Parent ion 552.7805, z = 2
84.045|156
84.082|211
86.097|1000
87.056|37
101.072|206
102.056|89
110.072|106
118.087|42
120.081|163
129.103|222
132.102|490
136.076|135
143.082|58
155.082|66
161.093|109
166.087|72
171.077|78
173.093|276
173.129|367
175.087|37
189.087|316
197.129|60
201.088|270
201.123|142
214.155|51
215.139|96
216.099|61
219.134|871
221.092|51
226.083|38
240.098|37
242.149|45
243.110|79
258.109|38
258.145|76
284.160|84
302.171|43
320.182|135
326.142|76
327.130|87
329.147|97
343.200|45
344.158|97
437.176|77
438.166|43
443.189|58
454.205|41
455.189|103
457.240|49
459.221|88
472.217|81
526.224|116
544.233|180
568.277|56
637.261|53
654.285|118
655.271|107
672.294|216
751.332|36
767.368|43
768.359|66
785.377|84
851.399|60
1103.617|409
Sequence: AEQNTQITSI
Confidence: 99%
Other candidates: none in contention
Mods: none | Monoisotopic mass: 1103.5459 Da | Intensity explained: 68% | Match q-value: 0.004 | Order taken from the database: A1-E2
Fragment matches:
ion	m/z
y1	132.102
y2	219.134
y3	320.182
b2	201.088
b3	329.147
b4	443.189
b5	544.233
b6	672.294
b7	785.377
y2-H2O	201.123
y3-H2O	302.171
b5-H2O	526.224
b6-H2O	654.285
b6-NH3	655.271
b7-H2O	767.368
b7-NH3	768.359
a2	173.093
internal TS-CO	161.093
internal TS-H2O	171.077
internal TS	189.087
internal IT-H2O	197.129
internal QI-CO	214.155
internal IT	215.139
internal NT	216.099
internal EQ-H2O	240.098
internal QI	242.149
internal QN	243.110
internal EQ	258.109
internal TQI	343.200
internal QNT	344.158
internal NTQI	457.240
internal QNTQ	472.217
immonium E-H2O	84.045
immonium L/I	86.097
immonium N	87.056
immonium Q	101.072
immonium E	102.056

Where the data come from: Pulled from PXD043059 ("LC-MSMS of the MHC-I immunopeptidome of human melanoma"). Source organism: Homo sapiens. The sample: extract: MHC class I immunoprecipitated peptides. The peptides under study were measured in the absence of a protease digestion step. The spectra were recorded on orbitrap.